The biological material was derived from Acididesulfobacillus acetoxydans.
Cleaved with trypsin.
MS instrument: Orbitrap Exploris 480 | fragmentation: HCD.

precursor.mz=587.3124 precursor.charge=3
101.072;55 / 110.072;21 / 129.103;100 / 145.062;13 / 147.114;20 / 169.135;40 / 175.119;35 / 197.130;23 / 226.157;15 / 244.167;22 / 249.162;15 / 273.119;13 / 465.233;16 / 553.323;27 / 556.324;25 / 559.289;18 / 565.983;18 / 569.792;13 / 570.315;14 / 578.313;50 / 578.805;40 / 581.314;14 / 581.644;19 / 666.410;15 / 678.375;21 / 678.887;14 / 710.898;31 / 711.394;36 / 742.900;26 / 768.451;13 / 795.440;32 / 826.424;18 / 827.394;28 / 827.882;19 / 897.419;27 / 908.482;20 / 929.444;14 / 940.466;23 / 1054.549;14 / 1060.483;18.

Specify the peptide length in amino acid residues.
A total of 14 residues.

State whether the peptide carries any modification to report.
Yes - oxidation on M1.

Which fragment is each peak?
y1 +R = 175.119 | y4 +HQI = 553.323 | y5 +I = 666.410 | y6 +E = 795.440 | y9++ +TMK = 578.313 | y11++ +SL = 678.375 | y12++ +E = 742.900 | precursor-CH4SO+++ = 565.983 | precursor-H2O+++ = 581.314 | precursor-NH3+++ = 581.644 | Q immonium = 101.072 | H immonium = 110.072

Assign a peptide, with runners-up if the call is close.
M(ox)KESLTMKEIHQIR
Probability correct: 0.99

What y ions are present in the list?
y1, y4, y5, y6, y9, y11 and y12.

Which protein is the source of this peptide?
Uncharacterized protein (DEACI_1936, A0A8S0Y2X2), residues 2 to 15.

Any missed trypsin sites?
The peptide has 2, after K2 and K8.